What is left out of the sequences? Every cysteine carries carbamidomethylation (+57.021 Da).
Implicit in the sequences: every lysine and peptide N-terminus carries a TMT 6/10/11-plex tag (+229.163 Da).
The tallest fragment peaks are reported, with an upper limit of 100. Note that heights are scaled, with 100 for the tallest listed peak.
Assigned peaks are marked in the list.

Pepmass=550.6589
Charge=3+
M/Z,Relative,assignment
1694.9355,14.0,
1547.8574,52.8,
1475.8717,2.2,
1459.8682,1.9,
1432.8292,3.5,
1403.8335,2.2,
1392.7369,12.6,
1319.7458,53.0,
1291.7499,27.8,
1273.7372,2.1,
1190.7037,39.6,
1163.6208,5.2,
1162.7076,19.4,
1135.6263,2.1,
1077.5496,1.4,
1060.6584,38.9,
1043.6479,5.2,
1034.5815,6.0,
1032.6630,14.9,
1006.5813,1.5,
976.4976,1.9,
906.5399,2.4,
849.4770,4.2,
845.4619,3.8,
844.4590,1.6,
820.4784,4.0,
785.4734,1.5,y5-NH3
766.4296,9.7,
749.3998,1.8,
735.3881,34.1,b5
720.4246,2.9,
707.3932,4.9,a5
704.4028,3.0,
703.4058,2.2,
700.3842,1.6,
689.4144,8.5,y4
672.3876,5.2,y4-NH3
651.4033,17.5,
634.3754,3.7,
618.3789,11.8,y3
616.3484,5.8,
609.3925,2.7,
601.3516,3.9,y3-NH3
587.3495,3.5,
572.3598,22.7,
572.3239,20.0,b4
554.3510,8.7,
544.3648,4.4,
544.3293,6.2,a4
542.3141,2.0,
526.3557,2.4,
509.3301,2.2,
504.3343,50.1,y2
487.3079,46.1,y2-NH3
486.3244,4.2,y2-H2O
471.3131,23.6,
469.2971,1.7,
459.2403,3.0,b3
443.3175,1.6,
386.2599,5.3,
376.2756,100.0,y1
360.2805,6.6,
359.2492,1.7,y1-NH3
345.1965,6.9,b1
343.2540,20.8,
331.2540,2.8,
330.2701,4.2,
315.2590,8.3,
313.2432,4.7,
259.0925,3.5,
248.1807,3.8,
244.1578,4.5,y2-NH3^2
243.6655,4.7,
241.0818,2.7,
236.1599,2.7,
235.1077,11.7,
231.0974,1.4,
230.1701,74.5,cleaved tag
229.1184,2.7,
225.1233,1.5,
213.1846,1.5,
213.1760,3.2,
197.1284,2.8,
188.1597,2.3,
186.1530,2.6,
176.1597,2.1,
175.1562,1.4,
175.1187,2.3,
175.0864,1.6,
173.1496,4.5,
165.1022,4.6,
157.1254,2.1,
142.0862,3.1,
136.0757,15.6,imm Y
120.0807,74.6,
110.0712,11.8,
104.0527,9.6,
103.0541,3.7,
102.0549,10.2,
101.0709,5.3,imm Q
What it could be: {"N(deam)GGIYLLANQK": "99%"}
Mods: deamidation on N1
Calculated monoisotopic mass: 1648.9554 Da
Cleavages seen: 8 of 10
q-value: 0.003
Neutral mass: 1648.955 Da
Order not fixed by the main ion series: none

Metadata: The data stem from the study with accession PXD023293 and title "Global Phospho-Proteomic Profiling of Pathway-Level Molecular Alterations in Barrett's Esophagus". The sample under study is from Homo sapiens. Sample details: material: esophageal biopsy; multiplexed: Barrett's esophagus, paired adjacent normal and non-Barrett's control biopsies. The protein sample was treated with trypsin for digestion. Spectra were acquired on Q Exactive HF-X. Where isotope peaks gave a fragment's charge, it was converted to its singly charged m/z.